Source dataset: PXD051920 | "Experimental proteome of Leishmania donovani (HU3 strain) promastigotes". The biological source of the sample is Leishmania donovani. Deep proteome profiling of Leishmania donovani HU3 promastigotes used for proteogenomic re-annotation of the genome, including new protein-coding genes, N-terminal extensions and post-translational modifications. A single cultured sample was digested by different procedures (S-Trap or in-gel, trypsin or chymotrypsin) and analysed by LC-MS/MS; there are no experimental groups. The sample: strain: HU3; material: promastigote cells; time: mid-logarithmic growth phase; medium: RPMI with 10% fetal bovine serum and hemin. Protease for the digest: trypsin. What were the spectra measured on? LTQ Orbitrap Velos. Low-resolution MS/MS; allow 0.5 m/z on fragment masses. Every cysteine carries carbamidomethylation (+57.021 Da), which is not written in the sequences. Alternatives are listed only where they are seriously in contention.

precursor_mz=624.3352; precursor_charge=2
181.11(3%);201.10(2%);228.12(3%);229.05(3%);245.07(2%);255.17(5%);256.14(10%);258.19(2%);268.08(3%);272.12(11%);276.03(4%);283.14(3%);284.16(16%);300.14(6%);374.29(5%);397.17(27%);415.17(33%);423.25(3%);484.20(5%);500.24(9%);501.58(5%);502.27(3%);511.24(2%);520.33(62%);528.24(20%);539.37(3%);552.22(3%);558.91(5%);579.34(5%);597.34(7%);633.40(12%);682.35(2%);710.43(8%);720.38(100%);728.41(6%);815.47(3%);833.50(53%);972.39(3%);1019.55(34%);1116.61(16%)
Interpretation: MPWLSIPFEK
Est. probability: 0.99
Other possibilities: none found
Elemental formula: C61H90N12O14S
Theoretical neutral mass: 1246.6420 Da
Share of listed intensity explained: 82%
Bond coverage: 8 of 9
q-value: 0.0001
Protein's organism: Leishmania donovani
Peak assignments: a_2 = 201.10; b_2 = 229.05; y_2-H2O = 258.19; y_2 = 276.03; b_3-H2O = 397.17; b_3 = 415.17; y_3 = 423.25; a_4 = 500.24; y_4-H2O = 502.27; b_4-NH3 = 511.24; y_4 = 520.33; b_4 = 528.24; y_9^2 = 558.91; b_5-H2O = 597.34; y_5 = 633.40; b_6-H2O = 710.43; y_6 = 720.38; b_6 = 728.41; y_7-H2O = 815.47; y_7 = 833.50; b_8 = 972.39; y_8 = 1019.55; y_9 = 1116.61